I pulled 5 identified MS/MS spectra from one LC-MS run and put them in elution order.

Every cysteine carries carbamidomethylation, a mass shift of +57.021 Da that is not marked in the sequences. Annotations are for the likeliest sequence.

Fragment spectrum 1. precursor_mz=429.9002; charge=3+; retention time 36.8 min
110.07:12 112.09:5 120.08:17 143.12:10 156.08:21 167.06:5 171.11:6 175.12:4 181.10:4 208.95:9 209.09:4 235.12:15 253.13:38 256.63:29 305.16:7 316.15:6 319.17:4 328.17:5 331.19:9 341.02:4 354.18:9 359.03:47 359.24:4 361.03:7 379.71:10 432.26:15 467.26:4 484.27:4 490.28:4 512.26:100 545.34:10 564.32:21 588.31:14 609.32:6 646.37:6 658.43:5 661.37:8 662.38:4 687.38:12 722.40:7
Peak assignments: {"156.08": "y1 +H", "253.13": "y2 +P", "354.18": "y3 +T", "467.26": "y4 +I", "564.32": "y5 +P", "661.37": "y6 +P", "331.19": "y6(2+)", "379.71": "y7(2+) +P", "235.12": "y2-H2O", "209.09": "b2-H2O", "512.26": "b4-H2O", "256.63": "b4-H2O(2+)", "609.32": "b5-H2O", "305.16": "b5-H2O(2+)", "110.07": "imm. H", "112.09": "imm. R-NH3", "120.08": "imm. F"}
Plausible peptides:
1) EPFRPPPITPH | 99%
Monoisotopic mass: 1286.6772 Da | Share of listed intensity explained: 62% | Source protein: Growth/differentiation factor 5 (GDF5, P43026) | Residues: 160-170 | Species: Homo sapiens

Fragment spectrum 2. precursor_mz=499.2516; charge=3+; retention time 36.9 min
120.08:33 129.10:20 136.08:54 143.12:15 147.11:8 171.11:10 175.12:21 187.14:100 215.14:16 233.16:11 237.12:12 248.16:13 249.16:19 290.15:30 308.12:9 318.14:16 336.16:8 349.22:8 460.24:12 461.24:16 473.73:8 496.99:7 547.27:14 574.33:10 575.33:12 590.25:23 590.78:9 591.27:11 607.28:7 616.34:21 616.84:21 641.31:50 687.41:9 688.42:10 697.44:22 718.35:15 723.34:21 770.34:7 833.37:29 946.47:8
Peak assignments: {"175.12": "y1 +R", "290.15": "y2 +D", "590.25": "y5 +GQD", "718.35": "y6 +K", "833.37": "y7 +D", "473.73": "y8(2+) +I", "547.27": "y9(2+) +F", "590.78": "y10(2+) +S", "641.31": "y11(2+) +T", "215.14": "b2 +TI", "187.14": "a2", "318.14": "int. TSF-H2O", "336.16": "int. TSF", "120.08": "imm. F"}
Plausible peptides:
1) TITSFIDKGQDDR | 99%
Monoisotopic mass: 1494.7314 Da | Share of listed intensity explained: 50% | Source protein: Growth/differentiation factor 5 (GDF5, P43026) | Residues: 201-213 | Species: Homo sapiens

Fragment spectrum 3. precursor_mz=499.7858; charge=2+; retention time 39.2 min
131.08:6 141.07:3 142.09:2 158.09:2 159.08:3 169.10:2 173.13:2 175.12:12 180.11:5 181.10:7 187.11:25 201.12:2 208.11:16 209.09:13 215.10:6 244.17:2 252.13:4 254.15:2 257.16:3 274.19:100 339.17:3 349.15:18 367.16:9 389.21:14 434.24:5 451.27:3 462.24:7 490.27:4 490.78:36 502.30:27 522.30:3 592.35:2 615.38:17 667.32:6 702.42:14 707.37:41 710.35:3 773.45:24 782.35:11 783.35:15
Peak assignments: {"175.12": "y1 +R", "274.19": "y2 +V", "389.21": "y3 +D", "502.30": "y4 +L", "615.38": "y5 +L", "702.42": "y6 +S", "773.45": "y7 +A", "158.09": "y1-NH3", "257.16": "y2-NH3", "208.11": "b2-H2O", "209.09": "b2-NH3", "367.16": "b4-NH3", "592.35": "b6-H2O", "707.37": "b7-H2O", "490.78": "parent-H2O(2+)", "131.08": "int. AS-CO", "141.07": "int. AS-H2O", "159.08": "int. AS", "169.10": "int. PA", "173.13": "int. SL-CO", "187.11": "int. DV-CO", "201.12": "int. SL", "215.10": "int. DV"}
Plausible peptides:
1) QPASLLDVR | 99%
Monoisotopic mass: 997.5556 Da | Share of listed intensity explained: 79%

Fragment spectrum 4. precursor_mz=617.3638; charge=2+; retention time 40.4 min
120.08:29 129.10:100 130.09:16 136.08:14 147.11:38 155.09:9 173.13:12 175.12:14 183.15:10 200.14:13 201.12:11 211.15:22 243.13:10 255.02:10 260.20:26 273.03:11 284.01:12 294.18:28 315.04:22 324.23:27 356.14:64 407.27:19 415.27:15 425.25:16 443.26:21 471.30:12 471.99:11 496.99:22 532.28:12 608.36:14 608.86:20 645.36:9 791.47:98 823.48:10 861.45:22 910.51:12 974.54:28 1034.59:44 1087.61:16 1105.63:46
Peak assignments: {"147.11": "y1 +K", "260.20": "y2 +L", "791.47": "y7", "1034.59": "y10 +GSV", "1105.63": "y11 +A", "200.14": "b2 +KA", "861.45": "b9", "974.54": "b10 +L", "1087.61": "b11 +L", "129.10": "y1-H2O", "130.09": "y1-NH3", "425.25": "b5-H2O", "608.36": "parent-H2O(2+)", "608.86": "parent-NH3(2+)", "532.28": "int. PSSFL", "645.36": "int. PSSFLL", "120.08": "imm. F"}
Plausible peptides:
1) KAGSVPSSFLLK | 99%
Monoisotopic mass: 1232.7129 Da | Share of listed intensity explained: 58% | Source protein: Growth/differentiation factor 5 (GDF5, P43026) | Residues: 136-147 | Species: Homo sapiens

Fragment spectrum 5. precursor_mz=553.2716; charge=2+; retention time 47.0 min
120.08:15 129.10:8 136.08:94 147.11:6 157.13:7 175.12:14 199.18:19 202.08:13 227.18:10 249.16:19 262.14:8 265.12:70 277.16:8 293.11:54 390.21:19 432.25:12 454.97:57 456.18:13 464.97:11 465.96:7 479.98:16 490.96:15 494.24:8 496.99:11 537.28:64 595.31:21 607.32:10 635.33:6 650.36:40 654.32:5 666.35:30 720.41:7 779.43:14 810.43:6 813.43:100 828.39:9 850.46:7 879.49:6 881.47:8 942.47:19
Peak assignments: {"175.12": "y1 +R", "390.21": "y3 +SQ", "537.28": "y4 +F", "650.36": "y5 +L", "813.43": "y6 +Y", "942.47": "y7 +E", "293.11": "b2 +YE", "456.18": "b3 +Y", "265.12": "a2", "249.16": "int. YL-CO", "277.16": "int. YL", "120.08": "imm. F", "136.08": "imm. Y"}
Plausible peptides:
1) YEYLFSQR | 99%
Monoisotopic mass: 1104.5240 Da | Share of listed intensity explained: 61% | Source protein: Growth/differentiation factor 5 (GDF5, P43026) | Residues: 370-377 | Species: Homo sapiens

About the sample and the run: Species: Homo sapiens. Peptide fragmentation: HCD.